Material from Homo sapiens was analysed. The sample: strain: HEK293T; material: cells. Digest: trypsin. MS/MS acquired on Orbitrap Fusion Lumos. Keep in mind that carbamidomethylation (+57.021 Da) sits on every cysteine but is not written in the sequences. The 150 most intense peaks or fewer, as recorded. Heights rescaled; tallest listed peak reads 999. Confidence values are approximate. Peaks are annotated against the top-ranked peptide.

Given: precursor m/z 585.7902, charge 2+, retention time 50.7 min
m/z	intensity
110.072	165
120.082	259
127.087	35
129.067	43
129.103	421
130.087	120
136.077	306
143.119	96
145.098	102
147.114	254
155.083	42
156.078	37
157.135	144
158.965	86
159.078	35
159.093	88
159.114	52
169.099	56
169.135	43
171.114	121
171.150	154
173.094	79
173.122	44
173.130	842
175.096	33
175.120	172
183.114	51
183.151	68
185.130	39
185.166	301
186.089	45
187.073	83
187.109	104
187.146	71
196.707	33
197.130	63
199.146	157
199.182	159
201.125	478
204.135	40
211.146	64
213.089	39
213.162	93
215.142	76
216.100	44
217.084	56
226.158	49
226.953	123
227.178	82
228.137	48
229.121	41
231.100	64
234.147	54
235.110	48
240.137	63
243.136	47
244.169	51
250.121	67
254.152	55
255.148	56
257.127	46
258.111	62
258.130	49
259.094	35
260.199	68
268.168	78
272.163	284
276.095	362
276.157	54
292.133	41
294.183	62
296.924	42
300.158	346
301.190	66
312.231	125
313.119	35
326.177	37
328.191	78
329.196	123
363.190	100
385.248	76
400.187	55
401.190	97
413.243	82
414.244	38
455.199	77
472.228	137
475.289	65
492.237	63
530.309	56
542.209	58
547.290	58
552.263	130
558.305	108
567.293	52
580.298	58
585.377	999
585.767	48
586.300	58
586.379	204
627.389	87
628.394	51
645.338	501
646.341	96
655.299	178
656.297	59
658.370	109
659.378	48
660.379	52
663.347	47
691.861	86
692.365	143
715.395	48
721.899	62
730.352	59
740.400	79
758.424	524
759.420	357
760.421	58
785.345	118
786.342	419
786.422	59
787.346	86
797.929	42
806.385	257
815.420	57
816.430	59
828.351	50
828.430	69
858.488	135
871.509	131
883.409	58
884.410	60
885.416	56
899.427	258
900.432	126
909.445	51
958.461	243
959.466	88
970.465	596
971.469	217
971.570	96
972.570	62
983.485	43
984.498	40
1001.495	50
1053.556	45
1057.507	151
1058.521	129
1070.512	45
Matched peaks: y1 +K (147.114), y2 +E (276.157), y3 +S (363.190), y4 +E (492.237), y5 +Y (655.299), y6 +M (786.342), y7 +L (899.427), y8 +A (970.465), b2 +SL (201.125), b3 +A (272.163), b4 +L (385.248), y1-H2O (129.103), y1-NH3 (130.087), b2-H2O (183.114), b3-H2O (254.152), a2 (173.130), a3 (244.169), immonium Y (136.077), y5 isotope (656.297), y6 isotope (787.346), y7 isotope (900.432), y8 isotope (971.469)
ID: SLALMYESEK
Confidence: very high, 99%
PTMs: none
Monoisotopic mass: 1169.5638 Da
Mass error: +1.7 ppm
From protein: Synaptosomal-associated protein 29 (SNAP29, O95721)
Taxon: Homo sapiens
Neutral mass: 1169.566 Da
Stretches of unproven order: S1-L2
Further peaks fit a co-eluting peptide: ADLLLSTQPGR, charge 2, m/z 585.83; its peaks: y1 (175.120), b2 (187.073), b3 (300.158), y3 (329.196), b4 (413.243), y5 (558.305), y6 (645.338), y7 (758.424), y8 (871.509)